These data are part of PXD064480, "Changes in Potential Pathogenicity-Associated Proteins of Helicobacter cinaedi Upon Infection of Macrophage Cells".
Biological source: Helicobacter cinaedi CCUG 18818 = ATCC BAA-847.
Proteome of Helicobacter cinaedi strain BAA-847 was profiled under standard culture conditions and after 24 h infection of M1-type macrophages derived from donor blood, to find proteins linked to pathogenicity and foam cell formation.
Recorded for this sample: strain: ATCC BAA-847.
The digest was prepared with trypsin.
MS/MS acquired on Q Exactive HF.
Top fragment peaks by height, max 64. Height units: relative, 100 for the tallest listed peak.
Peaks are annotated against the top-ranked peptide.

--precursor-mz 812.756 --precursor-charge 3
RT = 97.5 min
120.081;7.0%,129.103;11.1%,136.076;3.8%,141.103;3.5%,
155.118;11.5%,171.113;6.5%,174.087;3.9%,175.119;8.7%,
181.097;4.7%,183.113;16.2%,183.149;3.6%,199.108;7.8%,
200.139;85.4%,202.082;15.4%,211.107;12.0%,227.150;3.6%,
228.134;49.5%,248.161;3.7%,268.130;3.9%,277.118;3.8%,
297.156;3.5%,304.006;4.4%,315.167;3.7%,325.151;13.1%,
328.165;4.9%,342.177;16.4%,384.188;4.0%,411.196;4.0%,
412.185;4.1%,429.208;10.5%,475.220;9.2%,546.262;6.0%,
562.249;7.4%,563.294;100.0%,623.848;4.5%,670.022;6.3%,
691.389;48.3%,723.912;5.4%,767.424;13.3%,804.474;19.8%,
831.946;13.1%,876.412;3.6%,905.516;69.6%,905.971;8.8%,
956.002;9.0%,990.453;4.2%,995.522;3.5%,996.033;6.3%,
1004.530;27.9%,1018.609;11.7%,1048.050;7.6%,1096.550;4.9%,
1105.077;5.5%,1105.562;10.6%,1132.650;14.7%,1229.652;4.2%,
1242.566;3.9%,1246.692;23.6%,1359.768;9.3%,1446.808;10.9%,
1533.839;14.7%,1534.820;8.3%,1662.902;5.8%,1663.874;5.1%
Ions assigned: [(120.081, "Imm-F"), (136.076, "Imm-Y"), (171.113, "PT-CO internal"), (174.087, "NS-CO internal"), (175.119, "y1"), (181.097, "PT-H2O internal"), (199.108, "PT internal"), (200.139, "a2"), (202.082, "NS internal"), (211.107, "b2-NH3"), (228.134, "b2"), (277.118, "FE internal"), (297.156, "LNS-H2O internal"), (315.167, "LNS internal"), (325.151, "b3-NH3"), (342.177, "b3"), (411.196, "b4-H2O"), (412.185, "b4-NH3"), (429.208, "b4"), (475.220, "PTFE internal"), (546.262, "y4-NH3"), (562.249, "PTFES internal"), (563.294, "y4"), (623.848, "y10²⁺"), (691.389, "y5"), (723.912, "y12²⁺"), (767.424, "y13²⁺"), (804.474, "y6"), (831.946, "y14²⁺"), (905.516, "y7"), (956.002, "y16²⁺"), (990.453, "b9"), (995.522, "y17-H2O²⁺"), (1004.530, "y17²⁺"), (1018.609, "y8"), (1048.050, "y18²⁺"), (1096.550, "y19-NH3²⁺"), (1105.077, "y19²⁺"), (1132.650, "y9"), (1229.652, "y10-NH3"), (1246.692, "y10"), (1359.768, "y11"), (1446.808, "y12"), (1533.839, "y13")]
Ranking:
- NLNSPTFESSLNNITIKPQYR: high, 99%
PTMs: none | Calculated mass: 2435.2445 Da | Matched intensity: 85% | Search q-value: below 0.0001 | Protein: Conjugal transfer protein TraF (HCBAA847_1892, A0AAI8MQB3) | Protein's organism: Helicobacter cinaedi | Neutral mass: 2435.246 Da